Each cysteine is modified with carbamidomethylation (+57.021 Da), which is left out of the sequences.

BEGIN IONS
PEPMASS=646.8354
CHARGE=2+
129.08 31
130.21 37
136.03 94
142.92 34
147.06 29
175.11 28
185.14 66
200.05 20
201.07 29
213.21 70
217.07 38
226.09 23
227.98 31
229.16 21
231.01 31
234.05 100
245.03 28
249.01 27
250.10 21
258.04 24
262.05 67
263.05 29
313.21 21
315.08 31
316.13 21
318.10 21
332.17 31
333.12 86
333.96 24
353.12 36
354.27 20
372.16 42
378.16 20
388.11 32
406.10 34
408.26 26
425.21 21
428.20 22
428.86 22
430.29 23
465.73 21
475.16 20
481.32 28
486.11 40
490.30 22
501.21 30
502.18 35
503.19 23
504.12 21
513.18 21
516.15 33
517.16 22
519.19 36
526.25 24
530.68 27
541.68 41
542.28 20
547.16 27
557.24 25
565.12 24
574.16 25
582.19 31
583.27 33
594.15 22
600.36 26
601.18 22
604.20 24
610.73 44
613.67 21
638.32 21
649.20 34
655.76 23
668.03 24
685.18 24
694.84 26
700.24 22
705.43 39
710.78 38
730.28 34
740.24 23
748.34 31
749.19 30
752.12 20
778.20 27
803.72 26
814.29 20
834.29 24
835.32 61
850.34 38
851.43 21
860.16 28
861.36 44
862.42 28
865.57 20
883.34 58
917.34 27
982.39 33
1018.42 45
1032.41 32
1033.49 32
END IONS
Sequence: NFAVLVYDHSK (prob. 99%)
Mods: none
Formula: C60H89N15O17
Theoretical neutral mass: 1291.6561 Da
Intensity explained: 20%
Backbone bonds with an ion: 7 of 10
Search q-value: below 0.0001
Protein match: Methyltransferase type 11 (Tery_1847, Q114H1)
Location: 150-160
Taxon: Trichodesmium erythraeum
Neutral mass: 1291.656 Da
Stretches of unproven order: N1-F2, D8-S10
Explained peaks: immonium Y at 136.03 | y1 at 147.06 | y2 or a2 at 234.05 | b2-NH3 at 245.03 | b2 at 262.05 | b3-H2O at 315.08 | b3 at 333.12 | y4 at 486.11 | y9^2+ at 516.15 | y5 at 649.20 | y6 at 748.34 | y7 at 861.36 | y7 isotope at 862.42

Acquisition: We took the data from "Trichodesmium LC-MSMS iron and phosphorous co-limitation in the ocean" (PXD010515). Sample: Trichodesmium erythraeum IMS101. Sample details: strain: IMS101. Digestion of the proteins employed trypsin. Run on Orbitrap Fusion. Fragment tolerance: 0.5 m/z.